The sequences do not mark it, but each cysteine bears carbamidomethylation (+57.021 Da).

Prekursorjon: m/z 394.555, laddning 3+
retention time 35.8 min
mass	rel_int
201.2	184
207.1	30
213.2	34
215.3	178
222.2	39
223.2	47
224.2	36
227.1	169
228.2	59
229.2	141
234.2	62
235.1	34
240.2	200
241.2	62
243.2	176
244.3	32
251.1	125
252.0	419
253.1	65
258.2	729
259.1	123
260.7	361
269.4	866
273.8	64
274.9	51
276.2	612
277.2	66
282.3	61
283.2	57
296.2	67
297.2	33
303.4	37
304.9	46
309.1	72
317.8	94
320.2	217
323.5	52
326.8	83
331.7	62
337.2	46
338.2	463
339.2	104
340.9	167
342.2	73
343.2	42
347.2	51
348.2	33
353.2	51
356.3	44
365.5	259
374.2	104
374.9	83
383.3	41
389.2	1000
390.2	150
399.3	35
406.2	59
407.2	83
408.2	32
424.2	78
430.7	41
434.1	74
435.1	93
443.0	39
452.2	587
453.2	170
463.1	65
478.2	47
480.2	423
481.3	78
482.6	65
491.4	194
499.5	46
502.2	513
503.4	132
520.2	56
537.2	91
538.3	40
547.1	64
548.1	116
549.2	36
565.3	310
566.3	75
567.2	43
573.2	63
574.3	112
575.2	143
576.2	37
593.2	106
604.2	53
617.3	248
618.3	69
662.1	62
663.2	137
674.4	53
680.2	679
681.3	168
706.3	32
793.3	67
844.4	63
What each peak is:
276.2	y2
389.2	y3
502.2	y4
617.3	y5
844.4	y7
491.4	y8^2
548.1	y9^2
201.2	b2
338.2	b3
452.2	b4
565.3	b5
680.2	b6
340.9	b6^2
793.3	b7
320.2	b3-H2O
435.1	b4-NH3
365.5	y6^2 or y9^3
390.2	y3 iso1
453.2	b4 iso1
503.4	y4 iso1
566.3	b5 iso1
618.3	y5 iso1
681.3	b6 iso1
Assignment: SLHNLDILEK
P(correct): 99%
Next best: n/a
Modified residues: none
Elemental formula: C52H88N14O17
Calculated monoisotopic mass: 1180.6452 Da
Share of listed intensity explained: 46%
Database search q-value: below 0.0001
Observed mass: 1180.643 Da
Residues whose order the peaks leave open: E9-K10

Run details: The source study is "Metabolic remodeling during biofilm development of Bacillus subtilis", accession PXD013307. Organism: Bacillus subtilis subsp. subtilis NCIB 3610 = ATCC 6051 = DSM 10. Cell pellets lysed in 6 M guanidine HCl with heating, methanol precipitation, reduction/alkylation (TCEP/CAA) in urea, overnight trypsin digestion, Strata-X desalting; peptides analysed by nanoLC-MS/MS on Orbitrap instruments. Protein digestion was performed with trypsin. Fragment ions were generated by HCD. Fragments were measured at unit resolution, so match them within 0.5 m/z.